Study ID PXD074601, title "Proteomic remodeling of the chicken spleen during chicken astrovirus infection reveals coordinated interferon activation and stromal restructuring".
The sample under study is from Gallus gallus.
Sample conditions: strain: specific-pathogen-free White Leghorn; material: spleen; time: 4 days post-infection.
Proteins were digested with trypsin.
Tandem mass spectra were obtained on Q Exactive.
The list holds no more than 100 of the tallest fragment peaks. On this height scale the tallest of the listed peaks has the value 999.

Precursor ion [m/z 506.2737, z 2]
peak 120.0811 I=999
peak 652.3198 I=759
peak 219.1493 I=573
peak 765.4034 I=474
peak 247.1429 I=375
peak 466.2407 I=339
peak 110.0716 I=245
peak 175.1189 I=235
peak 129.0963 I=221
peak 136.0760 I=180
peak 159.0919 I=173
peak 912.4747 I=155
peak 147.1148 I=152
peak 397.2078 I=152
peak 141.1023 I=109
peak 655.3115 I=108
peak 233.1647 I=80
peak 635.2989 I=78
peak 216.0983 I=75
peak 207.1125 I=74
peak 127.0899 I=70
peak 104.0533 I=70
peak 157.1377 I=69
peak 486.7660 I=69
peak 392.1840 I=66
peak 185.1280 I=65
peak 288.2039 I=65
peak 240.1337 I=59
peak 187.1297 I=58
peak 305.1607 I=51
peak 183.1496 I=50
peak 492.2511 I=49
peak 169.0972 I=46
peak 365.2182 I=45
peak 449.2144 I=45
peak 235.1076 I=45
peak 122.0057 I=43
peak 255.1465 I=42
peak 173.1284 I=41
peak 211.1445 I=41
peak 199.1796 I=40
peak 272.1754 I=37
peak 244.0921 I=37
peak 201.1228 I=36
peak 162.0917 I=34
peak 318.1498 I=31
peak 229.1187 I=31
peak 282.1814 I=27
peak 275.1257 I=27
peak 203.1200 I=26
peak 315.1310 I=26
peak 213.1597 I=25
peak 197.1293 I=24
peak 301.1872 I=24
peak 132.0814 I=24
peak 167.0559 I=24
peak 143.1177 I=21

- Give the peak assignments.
  y_1: 175.1189
y_4: 466.2407
y_5: 652.3198
y_6: 765.4034
y_7: 912.4747
b_2: 247.1429
y_2-NH3: 305.1607
y_4-NH3: 449.2144
y_5-NH3: 635.2989
y_5-NH3^2: 318.1498
a_2: 219.1493
int(SF-CO): 207.1125
int(SF): 235.1076
immonium F: 120.0811
immonium W: 159.0919

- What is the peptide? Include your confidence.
  VFIWGSFR
Conf.: confident, 99%

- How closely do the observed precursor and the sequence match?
  Compared with the calculated m/z (506.2742), the error amounts to -0.9 ppm.